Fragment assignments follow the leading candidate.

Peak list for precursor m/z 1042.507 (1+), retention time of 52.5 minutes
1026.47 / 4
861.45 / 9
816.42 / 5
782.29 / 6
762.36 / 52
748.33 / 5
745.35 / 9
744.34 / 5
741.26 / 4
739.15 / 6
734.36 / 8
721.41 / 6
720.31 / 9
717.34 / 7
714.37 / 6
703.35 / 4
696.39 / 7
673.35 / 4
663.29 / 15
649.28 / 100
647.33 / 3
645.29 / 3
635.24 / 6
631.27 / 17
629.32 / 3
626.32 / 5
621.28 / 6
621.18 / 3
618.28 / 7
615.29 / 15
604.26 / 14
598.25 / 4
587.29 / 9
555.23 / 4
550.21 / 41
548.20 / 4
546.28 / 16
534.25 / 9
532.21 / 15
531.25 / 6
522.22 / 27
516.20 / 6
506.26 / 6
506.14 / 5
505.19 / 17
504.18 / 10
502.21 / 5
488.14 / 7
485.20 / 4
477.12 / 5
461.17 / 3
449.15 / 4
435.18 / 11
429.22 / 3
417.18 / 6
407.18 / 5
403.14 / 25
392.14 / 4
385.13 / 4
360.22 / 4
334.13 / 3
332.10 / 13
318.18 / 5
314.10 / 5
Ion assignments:
| m/z | ion |
|---|---|
| 332.10 | b3 +DTD |
| 403.14 | b4 +A |
| 550.21 | b5 +F |
| 649.28 | b6 +V |
| 762.36 | b7 +L |
| 385.13 | b4-H2O |
| 532.21 | b5-H2O |
| 631.27 | b6-H2O |
| 744.34 | b7-H2O |
| 522.22 | a5 |
| 621.28 | a6 |
| 734.36 | a7 |
| 318.18 | int(AFV) |
| 334.13 | int(DAF) |
| 360.22 | int(FVL) |
| 435.18 | int(TDAF) |
Potential peptides:
1) DTDAFVLVY [0.99]
Molecular formula: C49H71N9O16
Monoisotopic mass: 1041.5019 Da
Cleavages seen: 5 of 8
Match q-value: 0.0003
Protein: Ras-like protein family member 10A (RASL10A, Q92737)
Organism: Homo sapiens
Precursor neutral mass: 1041.500 Da
Order not fixed by the main ion series: D1-D3, V8-Y9

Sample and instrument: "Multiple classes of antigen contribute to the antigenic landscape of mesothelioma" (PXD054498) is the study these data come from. This one is from Homo sapiens. Conditions of this sample: material: pleural effusion cells; clinical group: epithelioid malignant pleural mesothelioma; extract: HLA class I peptides (W6/32 immunoprecipitation). No enzymatic digestion preceded the measurement of these peptides. Spectra were acquired on Bruker Daltonics timsTOF series.